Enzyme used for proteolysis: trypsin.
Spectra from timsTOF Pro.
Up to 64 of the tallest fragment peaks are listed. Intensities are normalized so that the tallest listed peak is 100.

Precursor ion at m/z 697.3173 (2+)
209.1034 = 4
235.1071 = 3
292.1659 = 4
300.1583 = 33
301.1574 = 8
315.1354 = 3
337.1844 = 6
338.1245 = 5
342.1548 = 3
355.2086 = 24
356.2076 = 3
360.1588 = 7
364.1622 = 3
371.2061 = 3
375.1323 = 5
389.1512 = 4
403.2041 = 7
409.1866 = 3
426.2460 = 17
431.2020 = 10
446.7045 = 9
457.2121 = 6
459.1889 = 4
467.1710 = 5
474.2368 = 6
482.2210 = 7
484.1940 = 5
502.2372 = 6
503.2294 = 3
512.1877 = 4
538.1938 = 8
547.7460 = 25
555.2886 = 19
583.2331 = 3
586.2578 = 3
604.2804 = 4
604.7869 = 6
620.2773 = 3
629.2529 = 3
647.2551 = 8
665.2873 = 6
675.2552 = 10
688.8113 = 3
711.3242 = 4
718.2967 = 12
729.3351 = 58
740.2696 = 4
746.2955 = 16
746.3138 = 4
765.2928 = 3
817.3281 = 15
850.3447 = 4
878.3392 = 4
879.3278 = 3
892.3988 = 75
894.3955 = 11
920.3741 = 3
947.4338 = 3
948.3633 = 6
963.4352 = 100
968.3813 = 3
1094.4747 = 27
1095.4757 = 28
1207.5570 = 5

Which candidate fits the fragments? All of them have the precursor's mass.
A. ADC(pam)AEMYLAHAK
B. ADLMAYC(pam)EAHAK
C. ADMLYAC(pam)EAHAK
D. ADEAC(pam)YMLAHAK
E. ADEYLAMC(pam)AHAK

Answer: B

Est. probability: 0.99
Matched peaks: 209.1034 is int AH; 235.1071 is int AY; 300.1583 is b3; 355.2086 is y3; 360.1588 is int DLM; 375.1323 is int C(pam)EA; 403.2041 is a4; 426.2460 is y4; 431.2020 is b4; 446.7045 is y7²⁺; 474.2368 is a5; 482.2210 is y8²⁺; 502.2372 is b5; 538.1938 is int AYC(pam)E; 547.7460 is y9²⁺; 555.2886 is y5; 604.2804 is y10²⁺; 665.2873 is b6; 688.8113 is prec-NH3²⁺; 711.3242 is y6-H2O; 729.3351 is y6; 892.3988 is y7; 963.4352 is y8; 968.3813 is b8; 1094.4747 is y9; 1095.4757 is y9 isotope; 1207.5570 is y10